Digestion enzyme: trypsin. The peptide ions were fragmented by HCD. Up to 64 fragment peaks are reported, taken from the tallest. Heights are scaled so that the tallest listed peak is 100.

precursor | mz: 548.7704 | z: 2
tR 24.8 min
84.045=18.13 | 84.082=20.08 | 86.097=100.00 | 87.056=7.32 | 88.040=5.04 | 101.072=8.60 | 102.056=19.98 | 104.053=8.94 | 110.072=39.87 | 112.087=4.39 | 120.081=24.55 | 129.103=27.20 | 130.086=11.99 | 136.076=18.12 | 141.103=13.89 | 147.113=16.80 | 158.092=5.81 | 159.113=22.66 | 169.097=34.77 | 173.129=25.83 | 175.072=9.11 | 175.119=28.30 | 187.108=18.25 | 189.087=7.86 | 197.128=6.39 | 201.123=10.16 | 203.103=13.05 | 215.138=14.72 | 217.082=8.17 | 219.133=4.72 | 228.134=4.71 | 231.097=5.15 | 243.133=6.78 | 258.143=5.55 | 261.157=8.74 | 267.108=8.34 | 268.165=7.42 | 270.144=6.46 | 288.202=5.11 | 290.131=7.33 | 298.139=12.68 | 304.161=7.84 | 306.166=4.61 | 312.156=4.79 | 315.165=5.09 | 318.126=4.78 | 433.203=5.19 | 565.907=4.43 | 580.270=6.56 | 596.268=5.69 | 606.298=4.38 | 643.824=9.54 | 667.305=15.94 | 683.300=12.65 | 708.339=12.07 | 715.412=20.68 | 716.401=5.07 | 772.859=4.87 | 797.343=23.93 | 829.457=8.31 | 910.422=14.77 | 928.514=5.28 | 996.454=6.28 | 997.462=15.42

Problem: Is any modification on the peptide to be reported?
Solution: The answer is no.

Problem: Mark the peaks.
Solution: imm. L/I at 86.10, b2-H2O at 169.10, y1 at 175.12, y6 at 797.34, a2 at 159.11, imm. E at 102.06, b2 at 187.11, imm. E-H2O at 84.05, imm. Y at 136.08, y8 at 997.46, y7 at 910.42, y5 at 683.30, y2 at 304.16, imm. N at 87.06, y1-NH3 at 158.09, y4 at 596.27, y3 at 433.20, SLN internal at 315.17, imm. R-NH3 at 112.09

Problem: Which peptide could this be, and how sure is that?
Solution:
- VSLNSYEER: 99%

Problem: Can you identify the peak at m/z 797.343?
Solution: That's y6 at m/z 797.343, in other words the last 6 residues (NSYEER), charge 1+.

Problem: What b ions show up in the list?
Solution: b2.

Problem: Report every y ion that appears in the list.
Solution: y1, y2, y3, y4, y5, y6, y7 and y8.